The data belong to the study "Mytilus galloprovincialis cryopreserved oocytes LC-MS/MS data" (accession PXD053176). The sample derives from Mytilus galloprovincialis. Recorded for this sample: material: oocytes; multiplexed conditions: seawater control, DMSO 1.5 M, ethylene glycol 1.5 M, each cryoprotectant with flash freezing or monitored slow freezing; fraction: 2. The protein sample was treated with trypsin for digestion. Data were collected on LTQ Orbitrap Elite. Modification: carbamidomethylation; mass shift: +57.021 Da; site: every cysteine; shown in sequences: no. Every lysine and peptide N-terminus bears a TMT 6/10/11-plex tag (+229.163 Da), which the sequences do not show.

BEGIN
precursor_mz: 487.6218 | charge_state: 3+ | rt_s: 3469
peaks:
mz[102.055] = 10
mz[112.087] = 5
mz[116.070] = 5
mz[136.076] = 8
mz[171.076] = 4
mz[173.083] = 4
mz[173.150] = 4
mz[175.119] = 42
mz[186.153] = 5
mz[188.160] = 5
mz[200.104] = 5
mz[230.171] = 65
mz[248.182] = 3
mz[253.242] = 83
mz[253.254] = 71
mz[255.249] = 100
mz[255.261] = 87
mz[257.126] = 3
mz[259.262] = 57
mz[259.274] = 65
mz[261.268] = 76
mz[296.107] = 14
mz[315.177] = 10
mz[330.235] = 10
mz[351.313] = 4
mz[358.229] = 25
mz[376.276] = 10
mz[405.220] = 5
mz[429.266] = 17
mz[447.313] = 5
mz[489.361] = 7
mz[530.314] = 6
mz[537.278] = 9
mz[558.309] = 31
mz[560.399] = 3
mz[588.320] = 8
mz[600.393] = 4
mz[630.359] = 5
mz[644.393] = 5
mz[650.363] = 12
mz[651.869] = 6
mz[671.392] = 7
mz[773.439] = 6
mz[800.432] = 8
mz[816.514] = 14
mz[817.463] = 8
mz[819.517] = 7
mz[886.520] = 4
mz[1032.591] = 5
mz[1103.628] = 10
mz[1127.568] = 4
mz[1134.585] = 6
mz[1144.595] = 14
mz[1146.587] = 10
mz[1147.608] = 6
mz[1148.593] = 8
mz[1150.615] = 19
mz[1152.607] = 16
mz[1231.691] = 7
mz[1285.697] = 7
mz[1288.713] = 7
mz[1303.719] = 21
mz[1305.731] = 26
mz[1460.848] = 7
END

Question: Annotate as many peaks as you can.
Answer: 175.119: y1 +R, 1032.591: y6, 1103.628: y7 +A, 358.229: b1 +Q, 429.266: b2 +A, 558.309: b3 +E, 671.392: b4 +L, 800.432: b5 +E, 644.393: y3-NH3, 773.439: y4-NH3, 886.520: y5-NH3, 330.235: a1, 530.314: a3, 1460.848: parent, 102.055: immonium E, 112.087: immonium R-NH3, 230.171: cleaved tag

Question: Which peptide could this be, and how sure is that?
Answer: QAELEKER - 99%

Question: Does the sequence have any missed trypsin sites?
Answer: Missed cleavages: 1; C-terminal to K6.